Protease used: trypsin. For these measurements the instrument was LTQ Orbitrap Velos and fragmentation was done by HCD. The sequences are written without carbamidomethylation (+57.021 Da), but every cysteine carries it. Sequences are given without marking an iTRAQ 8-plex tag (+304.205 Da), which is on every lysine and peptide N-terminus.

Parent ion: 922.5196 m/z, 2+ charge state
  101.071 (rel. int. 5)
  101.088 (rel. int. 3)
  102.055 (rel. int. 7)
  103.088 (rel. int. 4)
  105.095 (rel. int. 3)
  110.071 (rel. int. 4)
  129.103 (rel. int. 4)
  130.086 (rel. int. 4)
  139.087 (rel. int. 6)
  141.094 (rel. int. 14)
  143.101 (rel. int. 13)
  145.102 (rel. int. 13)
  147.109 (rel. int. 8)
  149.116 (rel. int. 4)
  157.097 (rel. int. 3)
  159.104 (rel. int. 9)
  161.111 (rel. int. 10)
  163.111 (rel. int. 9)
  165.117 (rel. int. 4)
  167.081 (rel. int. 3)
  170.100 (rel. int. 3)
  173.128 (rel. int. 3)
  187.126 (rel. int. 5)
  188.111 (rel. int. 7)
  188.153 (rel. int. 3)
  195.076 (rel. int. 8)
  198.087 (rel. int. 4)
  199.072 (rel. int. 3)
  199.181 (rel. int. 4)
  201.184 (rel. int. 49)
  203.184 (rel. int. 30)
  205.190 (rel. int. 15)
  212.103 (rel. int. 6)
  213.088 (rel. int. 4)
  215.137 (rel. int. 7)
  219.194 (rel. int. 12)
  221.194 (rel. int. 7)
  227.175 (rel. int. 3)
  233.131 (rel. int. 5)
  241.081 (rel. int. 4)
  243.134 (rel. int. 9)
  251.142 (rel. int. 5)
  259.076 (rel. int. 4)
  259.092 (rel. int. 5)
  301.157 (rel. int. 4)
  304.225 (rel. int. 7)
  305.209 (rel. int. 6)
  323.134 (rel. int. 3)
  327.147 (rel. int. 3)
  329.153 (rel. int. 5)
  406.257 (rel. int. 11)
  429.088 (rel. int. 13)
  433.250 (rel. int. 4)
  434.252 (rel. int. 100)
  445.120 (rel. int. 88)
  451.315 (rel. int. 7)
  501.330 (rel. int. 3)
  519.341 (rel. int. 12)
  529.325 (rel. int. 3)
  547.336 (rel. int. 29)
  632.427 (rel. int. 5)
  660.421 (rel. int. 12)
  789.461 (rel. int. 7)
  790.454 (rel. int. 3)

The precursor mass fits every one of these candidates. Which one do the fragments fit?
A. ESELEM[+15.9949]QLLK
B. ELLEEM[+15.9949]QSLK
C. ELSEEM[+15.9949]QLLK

ELLEEM[+15.9949]QSLK, option B. Totals of matched b and y ions: 2 for A, 5 for B and 3 for C.

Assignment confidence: 98%
Fragment annotation: 101.071 [immonium Q], 102.055 [immonium E], 305.209 [cleaved tag], 406.257 [a1+], 434.252 [b1+], 451.315 [y1+], 519.341 [a2+], 529.325 [b2-H2O+], 547.336 [b2+], 632.427 [a3+], 660.421 [b3+], 789.461 [b4+], 790.454 [b4+ iso1]